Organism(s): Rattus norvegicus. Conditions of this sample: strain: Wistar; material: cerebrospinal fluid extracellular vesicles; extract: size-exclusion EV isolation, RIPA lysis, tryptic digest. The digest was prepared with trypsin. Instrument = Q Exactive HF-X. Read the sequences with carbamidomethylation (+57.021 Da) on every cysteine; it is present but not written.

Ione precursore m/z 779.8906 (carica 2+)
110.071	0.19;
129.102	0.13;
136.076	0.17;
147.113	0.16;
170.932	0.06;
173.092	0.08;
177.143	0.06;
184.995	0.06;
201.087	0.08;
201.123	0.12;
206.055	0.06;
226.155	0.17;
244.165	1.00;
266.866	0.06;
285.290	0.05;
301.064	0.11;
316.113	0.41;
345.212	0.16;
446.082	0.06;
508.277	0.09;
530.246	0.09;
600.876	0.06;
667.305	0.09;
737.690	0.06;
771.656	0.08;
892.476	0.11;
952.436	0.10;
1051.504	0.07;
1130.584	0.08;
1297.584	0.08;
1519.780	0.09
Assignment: AEDITHN(deam)GIVYTPK - 95%
Theoretical neutral mass: 1557.7675 Da; Mass error: -0.5 ppm; Bonds covered: 10 of 13; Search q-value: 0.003; Measured neutral mass: 1557.767 Da; Residues the ladder does not order: A1-E2, N7-I9
Annotation: 110.071: imm. H, 129.102: y1-H2O, 136.076: imm. Y, 147.113: y1, 173.092: a2, 201.087: b2, 226.155: y2-H2O, 244.165: y2, 316.113: b3, 345.212: y3, 508.277: y4, 530.246: b5, 667.305: b6, 892.476: y8, 952.436: b9, 1051.504: b10, 1130.584: y10